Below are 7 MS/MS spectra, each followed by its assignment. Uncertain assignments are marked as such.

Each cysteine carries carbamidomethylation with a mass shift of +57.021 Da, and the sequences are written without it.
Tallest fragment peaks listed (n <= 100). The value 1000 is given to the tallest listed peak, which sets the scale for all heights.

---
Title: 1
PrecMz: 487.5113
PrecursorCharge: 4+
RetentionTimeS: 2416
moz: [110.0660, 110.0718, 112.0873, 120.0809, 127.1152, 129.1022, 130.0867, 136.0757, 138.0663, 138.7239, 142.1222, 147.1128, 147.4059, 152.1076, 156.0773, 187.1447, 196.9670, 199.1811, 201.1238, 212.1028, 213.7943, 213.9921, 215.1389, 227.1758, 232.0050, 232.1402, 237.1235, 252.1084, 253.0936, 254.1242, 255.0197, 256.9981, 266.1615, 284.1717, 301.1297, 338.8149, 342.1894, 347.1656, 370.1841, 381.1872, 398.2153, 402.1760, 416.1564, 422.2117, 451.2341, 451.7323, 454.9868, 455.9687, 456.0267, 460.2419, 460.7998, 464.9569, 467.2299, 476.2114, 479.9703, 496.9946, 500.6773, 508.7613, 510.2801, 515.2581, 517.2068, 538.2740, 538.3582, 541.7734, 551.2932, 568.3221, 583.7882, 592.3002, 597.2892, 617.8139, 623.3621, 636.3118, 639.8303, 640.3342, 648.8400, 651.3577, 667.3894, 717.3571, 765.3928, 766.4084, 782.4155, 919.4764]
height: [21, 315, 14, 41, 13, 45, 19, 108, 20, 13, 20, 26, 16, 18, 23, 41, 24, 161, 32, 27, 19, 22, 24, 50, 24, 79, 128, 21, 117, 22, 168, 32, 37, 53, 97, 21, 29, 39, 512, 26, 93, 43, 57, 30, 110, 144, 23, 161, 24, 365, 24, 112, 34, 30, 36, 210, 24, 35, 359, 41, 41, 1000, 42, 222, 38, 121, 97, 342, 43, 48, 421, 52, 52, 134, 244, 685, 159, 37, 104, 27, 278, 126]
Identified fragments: {"147.11": "y1 +K", "284.17": "y2 +H", "398.22": "y3 +N", "568.32": "y5 +GL", "667.39": "y6 +V", "782.42": "y7 +D", "919.48": "y8 +H", "460.24": "y8^2", "541.77": "y9^2 +Y", "592.30": "y10^2 +T", "648.84": "y11^2 +L", "370.18": "b3 +[Acetyl]-GNR", "538.27": "b5 +PA", "651.36": "b6 +I", "129.10": "y1-18", "130.09": "y1-17", "266.16": "y2-18", "381.19": "y3-17", "551.29": "y5-17", "765.39": "y7-17", "451.23": "y8-18^2", "451.73": "y8-17^2", "583.79": "y10-17^2", "639.83": "y11-18^2", "766.41": "b14-18^2", "342.19": "a3", "510.28": "a5", "623.36": "a6", "187.14": "internal-LT-28", "199.18": "internal-IL-28", "215.14": "internal-LT", "227.18": "internal-IL", "252.11": "internal-NH", "253.09": "internal-HD", "301.13": "internal-YH", "402.18": "internal-TYH", "416.16": "internal-YHD", "515.26": "internal-LTYH", "517.21": "internal-TYHD", "110.07": "immonium H", "112.09": "immonium R-17", "136.08": "immonium Y"}
Matches:
1. [Acetyl]-GNRPAILTYHDVGLNHK (99%)
Backbone bonds with an ion: 12 of 16; Organism: Homo sapiens; Order taken from the database: G1-R3, P4-A5, G13-L14

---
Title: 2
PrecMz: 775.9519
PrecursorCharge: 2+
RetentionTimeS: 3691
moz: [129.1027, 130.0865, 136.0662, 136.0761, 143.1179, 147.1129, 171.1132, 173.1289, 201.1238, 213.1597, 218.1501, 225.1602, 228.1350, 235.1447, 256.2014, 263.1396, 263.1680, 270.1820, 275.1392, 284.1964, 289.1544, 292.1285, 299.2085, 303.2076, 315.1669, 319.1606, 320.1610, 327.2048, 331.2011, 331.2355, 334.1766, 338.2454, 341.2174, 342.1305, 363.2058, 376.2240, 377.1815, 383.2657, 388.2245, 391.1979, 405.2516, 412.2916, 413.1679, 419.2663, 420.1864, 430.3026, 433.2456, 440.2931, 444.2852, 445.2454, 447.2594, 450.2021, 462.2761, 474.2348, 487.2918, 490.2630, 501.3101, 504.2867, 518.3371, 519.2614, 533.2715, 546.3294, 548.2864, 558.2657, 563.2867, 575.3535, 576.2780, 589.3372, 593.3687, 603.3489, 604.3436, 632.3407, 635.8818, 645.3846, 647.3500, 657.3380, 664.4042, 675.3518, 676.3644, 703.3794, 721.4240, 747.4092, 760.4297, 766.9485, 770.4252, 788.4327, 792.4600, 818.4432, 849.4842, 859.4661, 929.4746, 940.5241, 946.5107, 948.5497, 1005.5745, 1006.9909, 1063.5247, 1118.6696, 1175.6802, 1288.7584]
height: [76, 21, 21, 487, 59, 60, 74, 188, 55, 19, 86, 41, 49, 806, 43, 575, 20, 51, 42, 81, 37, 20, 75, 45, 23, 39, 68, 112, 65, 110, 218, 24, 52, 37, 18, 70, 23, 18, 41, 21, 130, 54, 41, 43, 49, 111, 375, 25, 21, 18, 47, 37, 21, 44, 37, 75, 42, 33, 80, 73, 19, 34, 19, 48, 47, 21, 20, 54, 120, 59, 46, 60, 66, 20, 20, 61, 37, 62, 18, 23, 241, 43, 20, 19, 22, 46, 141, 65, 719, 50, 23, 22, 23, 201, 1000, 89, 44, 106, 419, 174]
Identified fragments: {"147.11": "y1 +K", "218.15": "y2 +A", "331.24": "y3 +L", "430.30": "y4 +V", "593.37": "y5 +Y", "664.40": "y6 +A", "721.42": "y7 +G", "792.46": "y8 +A", "849.48": "y9 +G", "948.55": "y10 +V", "1005.57": "y11 +G", "1175.68": "y13 +GI", "1288.76": "y14 +I", "263.14": "b2 +YV", "376.22": "b3 +I", "433.25": "b4 +G", "546.33": "b5 +I", "603.35": "b6 +G", "129.10": "y1-18", "130.09": "y1-17", "201.12": "y2-17", "412.29": "y4-18", "388.22": "y8-17^2", "940.52": "b11-18", "235.14": "a2", "405.25": "a4", "518.34": "a5", "575.35": "a6", "766.95": "precursor-18^2", "143.12": "internal-IG-28", "171.11": "internal-IG", "213.16": "internal-VI", "228.14": "internal-GIG", "270.18": "internal-VIG", "284.20": "internal-IGI", "292.13": "internal-GAY", "327.20": "internal-GIGV", "334.18": "internal-AYV", "341.22": "internal-IGIG", "383.27": "internal-VIGI", "391.20": "internal-GAYV", "447.26": "internal-AYVL", "136.08": "immonium Y"}
Matches:
1. YVIGIGVGAGAYVLAK (99%)
Backbone bonds with an ion: 14 of 15; Organism: Homo sapiens; Order taken from the database: Y1-V2

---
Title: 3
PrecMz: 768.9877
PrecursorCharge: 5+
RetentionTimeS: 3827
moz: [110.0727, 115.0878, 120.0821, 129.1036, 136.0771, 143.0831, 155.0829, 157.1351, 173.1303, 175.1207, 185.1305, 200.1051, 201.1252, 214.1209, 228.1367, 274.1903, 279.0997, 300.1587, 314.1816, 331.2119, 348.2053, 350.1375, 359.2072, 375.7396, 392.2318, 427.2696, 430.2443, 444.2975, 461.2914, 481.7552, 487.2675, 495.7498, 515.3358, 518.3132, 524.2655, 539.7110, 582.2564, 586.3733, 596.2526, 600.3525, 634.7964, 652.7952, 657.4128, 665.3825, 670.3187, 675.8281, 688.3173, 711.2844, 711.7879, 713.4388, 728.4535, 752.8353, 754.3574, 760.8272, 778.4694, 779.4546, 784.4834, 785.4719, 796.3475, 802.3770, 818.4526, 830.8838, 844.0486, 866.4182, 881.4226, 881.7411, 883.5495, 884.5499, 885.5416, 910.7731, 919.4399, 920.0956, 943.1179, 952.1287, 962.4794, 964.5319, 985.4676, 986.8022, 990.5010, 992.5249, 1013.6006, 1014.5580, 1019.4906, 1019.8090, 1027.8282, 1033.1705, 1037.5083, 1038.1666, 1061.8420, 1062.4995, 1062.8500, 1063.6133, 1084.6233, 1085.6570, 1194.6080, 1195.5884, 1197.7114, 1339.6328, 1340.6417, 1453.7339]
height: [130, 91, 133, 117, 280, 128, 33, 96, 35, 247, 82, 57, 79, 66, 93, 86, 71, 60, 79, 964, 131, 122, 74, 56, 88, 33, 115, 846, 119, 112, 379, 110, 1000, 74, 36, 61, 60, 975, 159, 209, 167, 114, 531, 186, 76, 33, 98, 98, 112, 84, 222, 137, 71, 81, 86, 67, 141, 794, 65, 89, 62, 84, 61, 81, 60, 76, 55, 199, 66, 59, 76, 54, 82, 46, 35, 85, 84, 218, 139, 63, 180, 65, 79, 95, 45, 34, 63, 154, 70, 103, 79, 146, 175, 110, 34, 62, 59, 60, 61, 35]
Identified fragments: {"175.12": "y1 +R", "274.19": "y2 +V", "331.21": "y3 +G", "444.30": "y4 +L", "515.34": "y5 +A", "586.37": "y6 +A", "657.41": "y7 +A", "728.45": "y8 +A", "785.47": "y9 +G", "1084.62": "y12 +AEV", "1197.71": "y13 +I", "348.21": "b3 +PLH", "461.29": "b4 +L", "518.31": "b5 +G", "665.38": "b6 +F", "778.47": "b7 +L", "314.18": "y3-17", "427.27": "y4-17", "115.09": "internal-AA-28", "143.08": "internal-AA", "155.08": "internal-PG", "157.14": "internal-AL-28", "185.13": "internal-AL", "200.11": "internal-GAA", "214.12": "internal-AAA", "228.14": "internal-GIG", "279.10": "internal-YD", "300.16": "internal-DAL", "350.14": "internal-YDA", "110.07": "immonium H", "120.08": "immonium F", "136.08": "immonium Y"}
Matches:
1. PLHLGFLCEYDALPGIGHACGHN[Deamidated]LIAEVGAAAALGVR (55%)
2. PLHLGFLCEYDALPGIGHACGHNLIAEVGAAAALGVR with an M+1 precursor (35%)
The 1 Da shift has two readings: isotope or deamidation.
Organism: Homo sapiens

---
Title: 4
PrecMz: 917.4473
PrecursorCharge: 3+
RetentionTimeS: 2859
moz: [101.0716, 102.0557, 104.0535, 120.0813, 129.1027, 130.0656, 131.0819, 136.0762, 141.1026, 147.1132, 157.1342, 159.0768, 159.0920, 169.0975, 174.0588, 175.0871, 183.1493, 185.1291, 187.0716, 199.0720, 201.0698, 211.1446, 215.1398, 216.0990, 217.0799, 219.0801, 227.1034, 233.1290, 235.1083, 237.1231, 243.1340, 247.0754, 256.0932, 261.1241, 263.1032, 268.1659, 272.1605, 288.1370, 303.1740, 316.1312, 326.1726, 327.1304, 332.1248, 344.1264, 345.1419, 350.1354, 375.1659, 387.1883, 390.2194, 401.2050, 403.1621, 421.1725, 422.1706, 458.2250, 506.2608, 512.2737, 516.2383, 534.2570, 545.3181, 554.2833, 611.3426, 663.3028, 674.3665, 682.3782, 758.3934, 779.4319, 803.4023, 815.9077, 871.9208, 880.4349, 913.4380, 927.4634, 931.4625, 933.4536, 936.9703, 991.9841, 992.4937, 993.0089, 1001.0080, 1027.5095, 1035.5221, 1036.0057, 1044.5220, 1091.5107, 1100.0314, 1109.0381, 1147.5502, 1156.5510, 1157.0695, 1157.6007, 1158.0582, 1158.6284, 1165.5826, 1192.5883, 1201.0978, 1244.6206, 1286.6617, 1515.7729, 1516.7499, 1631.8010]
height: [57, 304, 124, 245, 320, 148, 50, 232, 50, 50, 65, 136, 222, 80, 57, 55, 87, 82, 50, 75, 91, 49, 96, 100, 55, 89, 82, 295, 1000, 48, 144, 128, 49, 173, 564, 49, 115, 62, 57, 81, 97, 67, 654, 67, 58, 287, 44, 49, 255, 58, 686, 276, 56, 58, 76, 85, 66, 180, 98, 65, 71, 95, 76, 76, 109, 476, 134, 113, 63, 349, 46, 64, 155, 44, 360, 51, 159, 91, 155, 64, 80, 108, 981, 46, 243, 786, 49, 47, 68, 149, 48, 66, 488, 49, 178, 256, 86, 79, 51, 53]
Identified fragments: {"147.11": "y1 +K", "545.32": "y4 +NRQ", "674.37": "y5 +E", "803.40": "y6 +E", "931.46": "y7 +Q", "1286.66": "y10 +ELL", "1515.77": "y12 +TQ", "758.39": "y12^2", "815.91": "y13^2 +D", "880.43": "y14^2 +Q[Deamidated]", "936.97": "y15^2 +L", "1001.01": "y16^2 +Q", "1044.52": "y17^2 +S", "1109.04": "y18^2 +E", "1165.58": "y19^2 +L", "1201.10": "y20^2 +A", "1244.62": "y21^2 +S", "263.10": "b2 +DF", "350.14": "b3 +S", "421.17": "b4 +A", "534.26": "b5 +L", "663.30": "b6 +E", "129.10": "y1-18", "871.92": "y14-17^2", "992.49": "y16-17^2", "1036.01": "y17-17^2", "1100.03": "y18-18^2", "1157.07": "y19-17^2", "1192.59": "y20-17^2", "332.12": "b3-18", "403.16": "b4-18", "235.11": "a2", "506.26": "a5", "131.08": "internal-SA-28", "157.13": "internal-AL-28", "159.08": "internal-SA", "185.13": "internal-AL", "215.14": "internal-LE-28", "216.10": "internal-SQ", "243.13": "internal-LE", "272.16": "internal-SAL", "327.13": "internal-ESQ-18", "345.14": "internal-ESQ", "401.21": "internal-SALE", "458.23": "internal-LESQ", "101.07": "immonium Q", "102.06": "immonium E", "120.08": "immonium F"}
Matches:
1. DFSALESQLQ[Deamidated]DTQELLQEENRQK (98%)
Backbone bonds with an ion: 16 of 22; Organism: Homo sapiens; Order taken from the database: D1-F2, T12-Q13, E14-L16, N20-Q22

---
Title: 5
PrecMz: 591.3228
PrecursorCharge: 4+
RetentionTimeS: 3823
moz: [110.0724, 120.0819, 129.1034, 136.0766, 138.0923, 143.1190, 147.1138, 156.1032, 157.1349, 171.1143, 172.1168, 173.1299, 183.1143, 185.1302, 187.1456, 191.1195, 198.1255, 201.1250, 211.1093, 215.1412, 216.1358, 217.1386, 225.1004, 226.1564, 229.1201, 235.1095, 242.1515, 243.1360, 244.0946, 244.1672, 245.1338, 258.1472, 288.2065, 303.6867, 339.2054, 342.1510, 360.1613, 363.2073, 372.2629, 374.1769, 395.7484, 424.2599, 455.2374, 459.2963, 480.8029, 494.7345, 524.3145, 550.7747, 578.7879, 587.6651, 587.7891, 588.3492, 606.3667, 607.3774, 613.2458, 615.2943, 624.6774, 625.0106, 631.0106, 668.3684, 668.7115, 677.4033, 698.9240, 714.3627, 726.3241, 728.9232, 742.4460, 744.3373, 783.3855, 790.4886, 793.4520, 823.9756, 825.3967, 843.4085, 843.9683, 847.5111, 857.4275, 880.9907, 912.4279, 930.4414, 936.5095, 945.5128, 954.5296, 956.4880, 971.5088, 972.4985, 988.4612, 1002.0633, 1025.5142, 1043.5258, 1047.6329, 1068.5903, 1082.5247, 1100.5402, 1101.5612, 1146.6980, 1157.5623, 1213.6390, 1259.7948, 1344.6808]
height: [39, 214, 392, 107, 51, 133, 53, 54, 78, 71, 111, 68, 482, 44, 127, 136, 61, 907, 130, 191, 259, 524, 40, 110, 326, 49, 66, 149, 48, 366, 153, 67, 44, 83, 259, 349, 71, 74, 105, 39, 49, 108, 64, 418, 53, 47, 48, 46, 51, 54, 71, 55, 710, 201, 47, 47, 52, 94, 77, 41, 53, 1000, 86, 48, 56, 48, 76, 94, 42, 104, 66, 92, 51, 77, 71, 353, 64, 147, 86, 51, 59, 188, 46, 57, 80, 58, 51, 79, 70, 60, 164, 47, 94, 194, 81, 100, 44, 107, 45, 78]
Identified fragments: {"147.11": "y1 +K", "244.17": "y2 +P", "372.26": "y3 +K", "459.30": "y4 +S", "606.37": "y5 +F", "303.69": "y5^2", "677.40": "y6 +A", "339.21": "y6^2", "790.49": "y7 +I", "395.75": "y7^2", "847.51": "y8 +G", "424.26": "y8^2", "480.80": "y9^2 +L", "1047.63": "y10 +S", "524.31": "y10^2", "1146.70": "y11 +V", "1259.79": "y12 +L", "698.92": "y13^2 +H", "742.45": "y14^2 +S", "823.98": "y15^2 +Y", "880.99": "y16^2 +N", "587.67": "y16^3", "945.51": "y17^2 +E", "1002.06": "y18^2 +L", "668.37": "y18^3", "229.12": "b2 +EV", "360.16": "b3 +M", "129.10": "y1-18", "226.16": "y2-18", "588.35": "y5-18", "936.51": "y17-18^2", "211.11": "b2-18", "342.15": "b3-18", "455.24": "b4-18", "201.13": "a2", "143.12": "internal-LG-28", "157.13": "internal-IA-28", "171.11": "internal-LG", "185.13": "internal-IA", "198.13": "internal-SK-18", "215.14": "internal-LE-28", "216.14": "internal-SK", "217.14": "internal-ML-28", "225.10": "internal-SH", "235.11": "internal-FS", "242.15": "internal-GIA", "243.14": "internal-LE", "244.09": "internal-EN", "245.13": "internal-ML", "258.15": "internal-SLG", "363.21": "internal-FSK", "374.18": "internal-MLE", "110.07": "immonium H", "120.08": "immonium F", "136.08": "immonium Y"}
Matches:
1. EVMLENYSHLVSLGIAFSKPK (99%)
Backbone bonds with an ion: 19 of 20; Organism: Homo sapiens; Order taken from the database: E1-V2

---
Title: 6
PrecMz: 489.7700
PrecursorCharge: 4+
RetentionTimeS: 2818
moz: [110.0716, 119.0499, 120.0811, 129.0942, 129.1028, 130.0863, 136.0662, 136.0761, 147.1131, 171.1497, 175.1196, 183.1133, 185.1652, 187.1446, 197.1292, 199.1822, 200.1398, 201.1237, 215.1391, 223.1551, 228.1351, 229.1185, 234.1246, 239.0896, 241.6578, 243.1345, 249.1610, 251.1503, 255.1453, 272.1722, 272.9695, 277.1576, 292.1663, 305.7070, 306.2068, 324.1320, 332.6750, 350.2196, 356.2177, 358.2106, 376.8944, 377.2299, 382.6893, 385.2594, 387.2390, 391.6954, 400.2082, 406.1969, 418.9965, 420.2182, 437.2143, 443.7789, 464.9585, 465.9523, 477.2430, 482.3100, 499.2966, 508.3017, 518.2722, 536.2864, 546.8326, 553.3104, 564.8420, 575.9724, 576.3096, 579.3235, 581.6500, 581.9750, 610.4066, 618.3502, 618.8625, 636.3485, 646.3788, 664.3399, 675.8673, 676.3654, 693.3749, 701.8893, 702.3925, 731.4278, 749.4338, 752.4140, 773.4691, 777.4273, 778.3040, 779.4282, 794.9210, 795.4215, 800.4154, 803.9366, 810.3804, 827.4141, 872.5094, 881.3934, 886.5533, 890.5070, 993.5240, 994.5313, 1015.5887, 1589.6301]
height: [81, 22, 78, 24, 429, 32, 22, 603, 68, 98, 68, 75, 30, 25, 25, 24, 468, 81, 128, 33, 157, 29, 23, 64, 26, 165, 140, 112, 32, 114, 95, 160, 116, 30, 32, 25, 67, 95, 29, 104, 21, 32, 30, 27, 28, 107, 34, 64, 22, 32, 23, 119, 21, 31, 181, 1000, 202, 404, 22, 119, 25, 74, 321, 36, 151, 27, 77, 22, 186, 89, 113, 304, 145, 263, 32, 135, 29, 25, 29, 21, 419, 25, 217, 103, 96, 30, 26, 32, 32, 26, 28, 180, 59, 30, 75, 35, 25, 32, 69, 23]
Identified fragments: {"175.12": "y1 +R", "272.17": "y2 +P", "385.26": "y3 +L", "482.31": "y4 +P", "241.66": "y4^2", "610.41": "y5 +K", "305.71": "y5^2", "773.47": "y6 +Y", "387.24": "y6^2", "886.55": "y7 +L", "443.78": "y7^2", "1015.59": "y8 +E", "508.30": "y8^2", "564.84": "y9^2 +L", "376.89": "y9^3", "646.38": "y10^2 +Y", "581.65": "y14^3", "350.22": "b3 +VLH", "536.29": "b5 +GE", "664.34": "b6 +Q", "332.68": "b6^2", "827.41": "b7 +Y", "255.15": "y2-17", "499.30": "y8-18^2", "701.89": "y11-17^2", "794.92": "y13-17^2", "518.27": "b5-18", "810.38": "b7-17", "185.17": "a2", "636.35": "a6", "215.14": "internal-LE-28", "223.16": "internal-LH-28", "243.13": "internal-LE", "249.16": "internal-YL-28", "251.15": "internal-LH", "277.16": "internal-YL", "292.17": "internal-YK", "324.13": "internal-HGE", "356.22": "internal-LEL", "406.20": "internal-YLE", "437.21": "internal-LHGE", "110.07": "immonium H", "136.08": "immonium Y", "306.21": "y5^2 iso1", "377.23": "y9^3 iso1", "702.39": "y11-17^2 iso1", "795.42": "y13-17^2 iso1"}
Matches:
1. VLHGEQYLELYKPLPR with an M+1 precursor (90%)
Backbone bonds with an ion: 13 of 15; Organism: Homo sapiens; Order taken from the database: V1-L2, G4-E5

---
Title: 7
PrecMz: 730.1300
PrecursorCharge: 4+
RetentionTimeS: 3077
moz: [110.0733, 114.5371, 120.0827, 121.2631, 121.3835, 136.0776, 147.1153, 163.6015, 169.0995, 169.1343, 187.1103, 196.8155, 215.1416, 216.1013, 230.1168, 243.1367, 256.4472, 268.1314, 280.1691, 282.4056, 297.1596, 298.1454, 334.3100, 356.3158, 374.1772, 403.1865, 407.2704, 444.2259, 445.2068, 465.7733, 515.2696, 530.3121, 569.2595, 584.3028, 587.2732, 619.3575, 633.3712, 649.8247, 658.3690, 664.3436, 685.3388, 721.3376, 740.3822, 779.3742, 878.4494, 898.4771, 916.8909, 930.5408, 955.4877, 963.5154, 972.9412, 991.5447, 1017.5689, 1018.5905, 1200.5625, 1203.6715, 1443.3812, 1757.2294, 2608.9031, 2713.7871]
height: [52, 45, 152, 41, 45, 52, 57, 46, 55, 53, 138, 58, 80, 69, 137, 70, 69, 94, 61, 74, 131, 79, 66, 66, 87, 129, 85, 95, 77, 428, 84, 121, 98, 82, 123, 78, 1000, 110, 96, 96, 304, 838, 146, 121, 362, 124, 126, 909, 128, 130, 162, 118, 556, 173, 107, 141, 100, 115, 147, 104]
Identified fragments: {"147.12": "y1 +K", "407.27": "y3 +FL", "633.37": "y5 +PE", "930.54": "y8 +PTV", "465.77": "y8^2", "1017.57": "y9 +S", "1203.67": "y11 +SV", "187.11": "b2 +VS", "403.19": "b4 +ES", "587.27": "b6 +PS", "169.10": "b2-18", "298.15": "b3-18", "569.26": "b6-18", "216.10": "internal-TN", "297.16": "internal-PAQ", "374.18": "internal-PEF", "444.23": "internal-PAQF", "515.27": "internal-PAQFA", "120.08": "immonium F"}
Matches:
1. VSESPSPVTTNTPAQFASVSPTVPEFLK (90%)
Backbone bonds with an ion: 9 of 27; Organism: Homo sapiens; Order taken from the database: V1-S2, E3-S4, P5-S6, P7-A17, S18-V19, P21-V23, P24-E25, F26-L27

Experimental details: In terms of species, the sample is from Homo sapiens. The digestion used trypsin. Fragmentation by HCD.